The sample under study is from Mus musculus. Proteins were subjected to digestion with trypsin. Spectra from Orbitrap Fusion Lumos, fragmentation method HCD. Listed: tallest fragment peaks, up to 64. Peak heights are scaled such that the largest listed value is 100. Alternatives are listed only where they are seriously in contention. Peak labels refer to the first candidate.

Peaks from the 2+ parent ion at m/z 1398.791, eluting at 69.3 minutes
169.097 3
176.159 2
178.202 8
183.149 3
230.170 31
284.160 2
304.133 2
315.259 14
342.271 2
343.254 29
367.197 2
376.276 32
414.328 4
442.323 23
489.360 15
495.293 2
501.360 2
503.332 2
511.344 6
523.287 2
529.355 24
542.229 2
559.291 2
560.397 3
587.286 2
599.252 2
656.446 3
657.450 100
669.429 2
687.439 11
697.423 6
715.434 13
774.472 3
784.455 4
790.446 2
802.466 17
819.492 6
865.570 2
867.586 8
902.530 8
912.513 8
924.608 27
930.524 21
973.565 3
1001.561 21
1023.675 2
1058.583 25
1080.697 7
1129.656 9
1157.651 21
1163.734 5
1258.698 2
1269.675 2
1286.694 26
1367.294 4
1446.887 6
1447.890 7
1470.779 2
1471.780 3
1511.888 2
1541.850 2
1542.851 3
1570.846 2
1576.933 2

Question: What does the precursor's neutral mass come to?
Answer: It is 2795.567 Da, since (m/z − 1.00728) × 2 gives that value.

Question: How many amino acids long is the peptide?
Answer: 23 residues in total.

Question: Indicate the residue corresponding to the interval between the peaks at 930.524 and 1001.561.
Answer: Spacing 71.037 -> alanine (A), residue mass 71.037.

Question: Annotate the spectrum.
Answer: 376.28 y1; 489.36 y2; 560.40 y3; 657.45 y4; 867.59 y6; 924.61 y7; 1023.68 y8; 1080.70 y9; 343.25 b1; 442.32 b2; 529.36 b3; 715.43 b4; 802.47 b5; 930.52 b6; 1001.56 b7; 1058.58 b8; 1157.65 b9; 1286.69 b10; 1470.78 b12; 1163.73 y10-CH4SO; 1446.89 y13-CH4SO; 511.34 b3-H2O; 697.42 b4-H2O; 784.46 b5-H2O; 912.51 b6-H2O; 1269.68 b10-NH3; 315.26 a1; 414.33 a2; 501.36 a3; 687.44 a4; 774.47 a5; 902.53 a6; 973.57 a7; 1129.66 a9; 1258.70 a10; 169.10 int. PA; 284.16 int. PSV; 304.13 int. VM[Oxidation]G; 587.29 int. PSVM[Oxidation]GV; 230.17 cleaved tag; 1447.89 y13-CH4SO 13C; 1471.78 b12 13C

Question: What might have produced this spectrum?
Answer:
1. [TMT6plex]-IVSWSQAGVEPSVM[Oxidation]GVGPIPAIK[TMT6plex] (prob. 99%)

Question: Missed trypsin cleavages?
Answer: None were missed.

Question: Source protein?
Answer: Acetyl-CoA acetyltransferase, cytosolic (Acat2, Q8CAY6), residues 280 to 302; it is shared, with other genes numbering 1.

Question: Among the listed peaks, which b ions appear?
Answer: b1, b2, b3, b4, b5, b6, b7, b8, b9, b10 and b12.